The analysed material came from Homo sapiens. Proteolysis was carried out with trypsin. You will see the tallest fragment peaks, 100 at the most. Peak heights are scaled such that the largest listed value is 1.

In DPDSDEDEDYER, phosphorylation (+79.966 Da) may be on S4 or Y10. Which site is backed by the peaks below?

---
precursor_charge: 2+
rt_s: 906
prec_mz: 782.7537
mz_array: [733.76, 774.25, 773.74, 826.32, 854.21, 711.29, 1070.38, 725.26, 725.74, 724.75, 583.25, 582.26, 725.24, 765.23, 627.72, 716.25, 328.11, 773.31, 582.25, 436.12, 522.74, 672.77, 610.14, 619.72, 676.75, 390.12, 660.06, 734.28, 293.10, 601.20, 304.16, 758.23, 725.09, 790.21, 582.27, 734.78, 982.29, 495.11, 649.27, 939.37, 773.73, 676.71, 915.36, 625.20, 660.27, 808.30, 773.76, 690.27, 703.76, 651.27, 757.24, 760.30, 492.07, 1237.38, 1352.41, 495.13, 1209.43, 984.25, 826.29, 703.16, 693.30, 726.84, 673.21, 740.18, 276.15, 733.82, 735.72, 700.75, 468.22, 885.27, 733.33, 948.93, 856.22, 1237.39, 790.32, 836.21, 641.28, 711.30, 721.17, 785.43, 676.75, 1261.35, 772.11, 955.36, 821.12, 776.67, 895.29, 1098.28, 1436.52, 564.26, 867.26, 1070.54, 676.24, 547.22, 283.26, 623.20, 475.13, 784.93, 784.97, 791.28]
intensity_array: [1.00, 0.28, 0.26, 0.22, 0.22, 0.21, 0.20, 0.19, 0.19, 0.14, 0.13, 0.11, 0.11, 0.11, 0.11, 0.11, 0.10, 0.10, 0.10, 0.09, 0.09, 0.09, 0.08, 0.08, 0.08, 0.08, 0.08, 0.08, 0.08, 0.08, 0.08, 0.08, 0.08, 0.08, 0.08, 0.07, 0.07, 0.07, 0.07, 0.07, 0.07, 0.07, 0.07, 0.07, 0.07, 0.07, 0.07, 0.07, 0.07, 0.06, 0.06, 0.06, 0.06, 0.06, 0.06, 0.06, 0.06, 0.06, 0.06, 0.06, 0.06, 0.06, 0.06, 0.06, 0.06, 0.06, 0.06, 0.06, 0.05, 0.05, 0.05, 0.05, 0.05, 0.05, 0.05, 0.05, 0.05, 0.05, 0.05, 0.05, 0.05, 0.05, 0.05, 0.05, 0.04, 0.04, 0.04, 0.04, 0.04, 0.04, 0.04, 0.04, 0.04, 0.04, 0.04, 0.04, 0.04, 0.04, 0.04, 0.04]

Site: S4. Peptide: DPDS[+79.9663]DEDEDYER. Localization to S4 is in line with y5 at 711.29, y6 at 826.32 and b7 at 854.21; localization to Y10 is not.

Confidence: 99%
Labelled peaks:
304.16 y2
328.11 b3
495.11 b4
582.26 y4
610.14 b5
627.72 y10-98^2
676.24 y11-98^2
676.71 y10^2
676.75 y11-98^2 isotope
711.29 y5
721.17 b6-18
725.24 y11^2
733.76 precursor-98^2
773.74 precursor-18^2
774.25 precursor-17^2
808.30 y6-18
826.32 y6
836.21 b7-18
854.21 b7
885.27 b8-98
955.36 y7
1070.38 y8
1098.28 b9
1237.39 y9
1261.35 b10
1352.41 y10